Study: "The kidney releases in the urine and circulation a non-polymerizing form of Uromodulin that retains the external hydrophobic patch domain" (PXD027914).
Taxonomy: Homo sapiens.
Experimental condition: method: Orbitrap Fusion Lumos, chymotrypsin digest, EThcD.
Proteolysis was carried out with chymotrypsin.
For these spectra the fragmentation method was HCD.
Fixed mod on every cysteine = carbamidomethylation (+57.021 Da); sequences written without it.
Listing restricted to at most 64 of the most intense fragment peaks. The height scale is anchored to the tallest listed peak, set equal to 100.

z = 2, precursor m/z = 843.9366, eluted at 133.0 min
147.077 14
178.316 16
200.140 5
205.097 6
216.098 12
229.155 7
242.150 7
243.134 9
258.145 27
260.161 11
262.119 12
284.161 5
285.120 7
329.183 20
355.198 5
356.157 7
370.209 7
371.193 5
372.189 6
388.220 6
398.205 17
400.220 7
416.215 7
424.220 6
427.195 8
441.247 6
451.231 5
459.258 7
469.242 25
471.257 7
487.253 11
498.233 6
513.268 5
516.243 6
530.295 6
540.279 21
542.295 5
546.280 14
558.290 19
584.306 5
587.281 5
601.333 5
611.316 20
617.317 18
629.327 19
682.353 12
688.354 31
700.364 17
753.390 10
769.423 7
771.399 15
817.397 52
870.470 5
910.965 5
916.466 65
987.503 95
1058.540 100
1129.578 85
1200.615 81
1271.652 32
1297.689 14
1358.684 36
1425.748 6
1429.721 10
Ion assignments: {"205.097": "y1+", "262.119": "y2+", "546.280": "y5+", "617.317": "y6+", "688.354": "y7+", "817.397": "y8+", "916.466": "y9+", "987.503": "y10+", "1058.540": "y11+", "1129.578": "y12+", "1200.615": "y13+", "1271.652": "y14+", "1358.684": "y15+", "1429.721": "y16+", "258.145": "b3+", "329.183": "b4+", "416.215": "b5+", "487.253": "b6+", "558.290": "b7+", "629.327": "b8+", "700.364": "b9+", "771.399": "b10+", "870.470": "b11+", "1297.689": "b15+", "1425.748": "b17+", "398.205": "b5-H2O+", "469.242": "b6-H2O+", "540.279": "b7-H2O+", "611.316": "b8-H2O+", "682.353": "b9-H2O+", "753.390": "b10-H2O+", "388.220": "a5+", "459.258": "a6+", "530.295": "a7+", "601.333": "a8+", "242.150": "int(GIA)", "371.193": "int(AAVE)"}
Possible identities:
1) SGIASAAAAAVEAARGAGW (firm, 99%)
Modified residues: none; Formula: C72H115N23O24; Calculated mass: 1685.8485 Da; Neutral mass: 1685.859 Da; Stretches of unproven order: S1-I3, G16-A17